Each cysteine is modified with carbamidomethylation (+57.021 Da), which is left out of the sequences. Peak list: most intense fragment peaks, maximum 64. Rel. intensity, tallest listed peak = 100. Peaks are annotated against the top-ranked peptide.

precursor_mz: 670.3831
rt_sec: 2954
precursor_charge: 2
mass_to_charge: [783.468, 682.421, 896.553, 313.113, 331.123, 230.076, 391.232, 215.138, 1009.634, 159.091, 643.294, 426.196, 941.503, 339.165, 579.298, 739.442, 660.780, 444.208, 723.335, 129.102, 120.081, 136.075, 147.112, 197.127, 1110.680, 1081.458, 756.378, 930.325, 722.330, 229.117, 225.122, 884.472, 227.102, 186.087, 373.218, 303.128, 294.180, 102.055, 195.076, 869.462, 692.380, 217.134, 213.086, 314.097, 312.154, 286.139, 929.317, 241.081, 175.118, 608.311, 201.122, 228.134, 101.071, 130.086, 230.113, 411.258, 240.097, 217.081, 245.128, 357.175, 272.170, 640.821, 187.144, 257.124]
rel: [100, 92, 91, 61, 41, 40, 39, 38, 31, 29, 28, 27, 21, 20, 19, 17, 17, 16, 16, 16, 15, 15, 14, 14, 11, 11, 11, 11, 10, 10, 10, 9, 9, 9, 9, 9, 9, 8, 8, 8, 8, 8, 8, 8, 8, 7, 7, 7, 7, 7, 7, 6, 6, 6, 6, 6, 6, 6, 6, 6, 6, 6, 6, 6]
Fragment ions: no ion series assigned
Best candidate: no reliable match

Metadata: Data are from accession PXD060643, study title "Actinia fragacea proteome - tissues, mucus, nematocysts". The sample was obtained from Actinia fragacea. Experimental condition: extract: SDT buffer protein extract, trypsin digest. Protease: trypsin. Spectra were acquired on Q Exactive HF.